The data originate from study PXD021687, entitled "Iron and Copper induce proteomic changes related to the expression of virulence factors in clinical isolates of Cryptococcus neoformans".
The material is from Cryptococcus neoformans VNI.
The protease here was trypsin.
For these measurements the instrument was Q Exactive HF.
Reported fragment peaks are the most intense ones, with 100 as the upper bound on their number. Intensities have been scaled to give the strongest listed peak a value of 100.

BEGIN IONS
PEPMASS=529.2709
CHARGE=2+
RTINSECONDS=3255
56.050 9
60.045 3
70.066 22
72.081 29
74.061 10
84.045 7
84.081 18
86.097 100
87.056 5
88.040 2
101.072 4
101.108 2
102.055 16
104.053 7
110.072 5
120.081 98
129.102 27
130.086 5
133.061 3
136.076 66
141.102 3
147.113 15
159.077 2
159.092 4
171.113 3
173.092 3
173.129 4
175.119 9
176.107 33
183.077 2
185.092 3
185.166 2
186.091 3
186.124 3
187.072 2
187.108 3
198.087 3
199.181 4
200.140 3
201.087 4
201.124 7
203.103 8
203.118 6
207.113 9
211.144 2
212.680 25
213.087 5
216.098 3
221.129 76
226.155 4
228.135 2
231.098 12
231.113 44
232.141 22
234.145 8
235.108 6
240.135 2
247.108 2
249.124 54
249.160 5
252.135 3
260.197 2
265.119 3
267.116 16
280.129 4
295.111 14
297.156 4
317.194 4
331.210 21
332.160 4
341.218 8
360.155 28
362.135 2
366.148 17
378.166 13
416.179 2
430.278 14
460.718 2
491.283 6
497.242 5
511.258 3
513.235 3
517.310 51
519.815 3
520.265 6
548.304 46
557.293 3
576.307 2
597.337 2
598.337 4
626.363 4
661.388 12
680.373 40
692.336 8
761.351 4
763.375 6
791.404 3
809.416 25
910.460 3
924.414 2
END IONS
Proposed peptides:
1. FTEYSVVGR: high
Bonds covered: 8 of 8
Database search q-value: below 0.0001
Neutral mass: 1056.527 Da
Peak labels:
  120.081 imm(F)
  221.129 a2
  136.076 imm(Y)
  249.124 b2
  517.310 y5
  231.113 b2-H2O
  680.373 y6
  72.081 imm(V)
  360.155 b3-H2O
  809.416 y7
  232.141 y2
  331.210 y3
  102.055 imm(E)
  430.278 y4
  378.166 b3
  231.098 int. TE
  74.061 imm(T)
  175.119 y1
  203.103 int. TE-CO
  84.045 imm(E-H2O)
  520.265 precursor-H2O 2+
  213.087 int. TE-H2O
  60.045 imm(S)
  910.460 y8
  187.108 int. SV
  791.404 y7-H2O